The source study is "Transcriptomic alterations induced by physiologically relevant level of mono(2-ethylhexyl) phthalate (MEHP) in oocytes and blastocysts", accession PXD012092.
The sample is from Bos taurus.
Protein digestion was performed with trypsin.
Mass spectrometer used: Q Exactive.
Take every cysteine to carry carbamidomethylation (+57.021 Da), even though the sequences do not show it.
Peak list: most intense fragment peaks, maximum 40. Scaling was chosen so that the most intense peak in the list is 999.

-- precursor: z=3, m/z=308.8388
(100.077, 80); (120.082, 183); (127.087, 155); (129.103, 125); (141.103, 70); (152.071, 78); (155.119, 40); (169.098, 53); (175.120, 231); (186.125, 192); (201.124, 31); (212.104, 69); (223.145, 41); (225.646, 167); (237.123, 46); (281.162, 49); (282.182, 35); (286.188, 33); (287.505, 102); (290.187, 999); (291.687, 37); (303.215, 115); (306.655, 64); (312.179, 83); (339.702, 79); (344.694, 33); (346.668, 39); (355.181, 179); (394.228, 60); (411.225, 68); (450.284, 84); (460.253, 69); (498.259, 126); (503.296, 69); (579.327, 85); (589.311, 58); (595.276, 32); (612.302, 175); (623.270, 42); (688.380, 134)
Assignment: M[Oxidation]VVEFKR
Probability correct: 99%
Modified residues: oxidation on M1 | Molecular formula: C41H69N11O11S | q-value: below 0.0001 | Source protein: Zona pellucida sperm-binding protein 2 (ZP2, Q9BH10) | Protein positions: 56-62 | Precursor neutral mass: 923.495 Da
Explained peaks:
(100.077, 80) <?>; (120.082, 183) <imm F>; (127.087, 155) <?>; (129.103, 125) <?>; (141.103, 70) <?>; (152.071, 78) <?>; (155.119, 40) <?>; (169.098, 53) <?>; (175.120, 231) <y1>; (186.125, 192) <?>; (201.124, 31) <?>; (212.104, 69) <?>; (223.145, 41) <?>; (225.646, 167) <y3^2>; (237.123, 46) <?>; (281.162, 49) <y4-H2O^2>; (282.182, 35) <b3-CH4SO>; (286.188, 33) <y2-NH3>; (287.505, 102) <precursor-CH4SO^3>; (290.187, 999) <?>; (291.687, 37) <?>; (303.215, 115) <y2>; (306.655, 64) <?>; (312.179, 83) <?>; (339.702, 79) <y5^2>; (344.694, 33) <?>; (346.668, 39) <?>; (355.181, 179) <?>; (394.228, 60) <?>; (411.225, 68) <b4-CH4SO>; (450.284, 84) <y3>; (460.253, 69) <?>; (498.259, 126) <?>; (503.296, 69) <?>; (579.327, 85) <y4>; (589.311, 58) <?>; (595.276, 32) <?>; (612.302, 175) <?>; (623.270, 42) <?>; (688.380, 134) <?>